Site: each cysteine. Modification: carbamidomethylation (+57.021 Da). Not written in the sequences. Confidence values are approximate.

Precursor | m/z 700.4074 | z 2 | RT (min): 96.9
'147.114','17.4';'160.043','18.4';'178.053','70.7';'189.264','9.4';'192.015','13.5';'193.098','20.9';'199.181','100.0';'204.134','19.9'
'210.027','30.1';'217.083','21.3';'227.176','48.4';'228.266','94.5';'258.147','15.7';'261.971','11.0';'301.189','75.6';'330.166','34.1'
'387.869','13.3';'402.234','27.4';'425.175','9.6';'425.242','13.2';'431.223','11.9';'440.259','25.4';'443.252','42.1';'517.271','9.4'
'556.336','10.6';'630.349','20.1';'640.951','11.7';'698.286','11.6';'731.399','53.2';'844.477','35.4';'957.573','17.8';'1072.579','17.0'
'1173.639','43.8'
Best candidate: ILTDLITLDTPGK 99%
Mods: none | Calculated monoisotopic mass: 1398.7970 Da | Error: +2.3 ppm | Explained intensity: 62% | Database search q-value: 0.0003 | Measured neutral mass: 1398.800 Da
Peak identities: 147.114 (y1), 204.134 (y2), 301.189 (y3), 402.234 (y4), 517.271 (y5), 630.349 (y6), 731.399 (y7), 844.477 (y8), 957.573 (y9), 1072.579 (y10), 1173.639 (y11), 227.176 (b2), 443.252 (b4), 556.336 (b5), 425.242 (b4-H2O), 199.181 (a2), 217.083 (int(TD)), 330.166 (int(LTD))

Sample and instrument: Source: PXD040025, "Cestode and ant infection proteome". The material is from Temnothorax nylanderi. Enzyme used for proteolysis: trypsin. These are HCD spectra acquired on Q Exactive HF.